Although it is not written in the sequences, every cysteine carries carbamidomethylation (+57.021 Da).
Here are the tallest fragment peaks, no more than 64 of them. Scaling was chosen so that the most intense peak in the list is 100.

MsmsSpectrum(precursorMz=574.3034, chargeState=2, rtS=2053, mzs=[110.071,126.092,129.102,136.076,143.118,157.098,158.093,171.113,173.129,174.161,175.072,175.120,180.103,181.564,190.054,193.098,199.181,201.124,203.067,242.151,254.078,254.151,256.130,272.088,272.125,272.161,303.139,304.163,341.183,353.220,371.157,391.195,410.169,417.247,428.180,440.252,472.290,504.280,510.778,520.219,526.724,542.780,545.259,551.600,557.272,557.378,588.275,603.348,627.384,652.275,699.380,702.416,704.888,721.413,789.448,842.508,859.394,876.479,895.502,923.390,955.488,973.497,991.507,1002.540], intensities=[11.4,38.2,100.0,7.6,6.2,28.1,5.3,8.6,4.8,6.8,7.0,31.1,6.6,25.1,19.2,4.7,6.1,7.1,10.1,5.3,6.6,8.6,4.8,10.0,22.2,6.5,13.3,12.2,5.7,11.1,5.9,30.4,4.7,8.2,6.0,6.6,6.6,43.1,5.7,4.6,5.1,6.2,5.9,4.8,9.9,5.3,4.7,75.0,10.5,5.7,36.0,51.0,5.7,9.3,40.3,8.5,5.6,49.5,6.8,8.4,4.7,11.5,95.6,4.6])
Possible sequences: {"GVDSSVVLSER": "secure, 99%"}
Calculated monoisotopic mass: 1146.5881 Da
Backbone bonds with an ion: 9 of 10
From protein: Aminopeptidase 2, mitochondrial (APE2, P32454)
Residues: 593-603
Taxon: Saccharomyces cerevisiae
Neutral mass: 1146.592 Da
Cleavage: one end was not made by the enzyme
Stretches of unproven order: G1-V2
Peak assignments: 129.102 a2, 157.098 b2, 158.093 y1-NH3, 173.129 int(LS-CO), 175.072 int(SS), 175.120 y1, 201.124 int(LS), 203.067 int(DS), 272.125 b3, 304.163 y2, 391.195 y3, 428.180 b5-H2O, 504.280 y4, 545.259 b6, 603.348 y5, 702.416 y6, 789.448 y7, 876.479 y8, 991.507 y9

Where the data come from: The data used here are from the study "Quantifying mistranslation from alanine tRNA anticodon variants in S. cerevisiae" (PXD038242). The sample was prepared from Saccharomyces cerevisiae. For digestion, trypsin was used. The fragmentation method was HCD, and the measurements were made on Orbitrap Eclipse.